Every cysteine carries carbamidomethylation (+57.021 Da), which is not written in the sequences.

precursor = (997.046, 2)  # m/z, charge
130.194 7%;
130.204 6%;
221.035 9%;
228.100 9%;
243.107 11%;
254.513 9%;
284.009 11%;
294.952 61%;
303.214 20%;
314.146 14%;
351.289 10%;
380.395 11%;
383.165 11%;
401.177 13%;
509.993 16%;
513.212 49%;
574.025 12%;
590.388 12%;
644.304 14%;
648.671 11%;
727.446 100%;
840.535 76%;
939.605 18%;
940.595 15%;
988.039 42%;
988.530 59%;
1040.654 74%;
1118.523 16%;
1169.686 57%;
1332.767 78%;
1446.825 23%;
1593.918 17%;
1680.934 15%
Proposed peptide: QNASFLYETVLPVVEKR
Confidence: 0.99
Chemical formula: C91H145N23O27
Calculated mass: 1992.0680 Da
Matched intensity: 65%
Protein match: Exocyst complex component 8 (EXOC8, Q8IYI6)
Annotation:
303.214	y2
727.446	y6
840.535	y7
939.605	y8
1040.654	y9
1169.686	y10
1332.767	y11
243.107	b2
314.146	b3
401.177	b4
383.165	b4-18
644.304	b6-17
988.039	p-18(2+)
988.530	p-17(2+)

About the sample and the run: Sample: Homo sapiens. Protease for the digest: trypsin. The peptide ions were fragmented by HCD.